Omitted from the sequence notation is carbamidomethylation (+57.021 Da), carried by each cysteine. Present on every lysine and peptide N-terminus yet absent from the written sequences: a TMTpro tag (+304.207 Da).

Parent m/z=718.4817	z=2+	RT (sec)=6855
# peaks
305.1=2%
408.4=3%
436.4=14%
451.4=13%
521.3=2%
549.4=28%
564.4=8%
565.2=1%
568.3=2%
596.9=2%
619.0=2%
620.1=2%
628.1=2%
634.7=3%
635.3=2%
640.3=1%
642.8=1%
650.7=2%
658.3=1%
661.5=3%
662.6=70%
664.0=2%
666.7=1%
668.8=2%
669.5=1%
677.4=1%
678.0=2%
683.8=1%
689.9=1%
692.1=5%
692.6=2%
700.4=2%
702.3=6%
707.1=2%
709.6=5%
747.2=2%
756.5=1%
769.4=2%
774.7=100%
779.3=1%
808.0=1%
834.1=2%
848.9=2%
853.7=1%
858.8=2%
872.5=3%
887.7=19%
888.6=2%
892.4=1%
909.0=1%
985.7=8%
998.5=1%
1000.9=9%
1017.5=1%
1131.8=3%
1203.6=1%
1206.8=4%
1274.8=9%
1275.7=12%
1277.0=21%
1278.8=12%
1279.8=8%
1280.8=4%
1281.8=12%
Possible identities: {"MIIPILK": "50%", "MLLPLIK": "50%"}
Leucine and isoleucine cannot be told apart here.
Precursor neutral mass: 1434.949 Da
Interpreted peaks under the best match:
408.4: a1
436.4: b1
451.4: y1
549.4: b2
564.4: y2
634.7: a3
662.6: b3
709.6: p-H2O^2
774.7: y4
887.7: y5
888.6: y5 isotope
985.7: b6
1000.9: y6

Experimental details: The sample under study is from Mus musculus. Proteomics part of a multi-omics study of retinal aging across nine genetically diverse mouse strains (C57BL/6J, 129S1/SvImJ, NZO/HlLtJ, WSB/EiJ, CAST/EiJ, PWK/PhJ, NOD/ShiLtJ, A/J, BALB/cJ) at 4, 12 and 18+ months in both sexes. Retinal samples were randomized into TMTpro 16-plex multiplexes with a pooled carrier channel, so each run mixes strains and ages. Digestion: trypsin. The instrument in this experiment was Orbitrap Eclipse; ions were fragmented by CID. Low-resolution MS/MS; allow 0.5 m/z on fragment masses.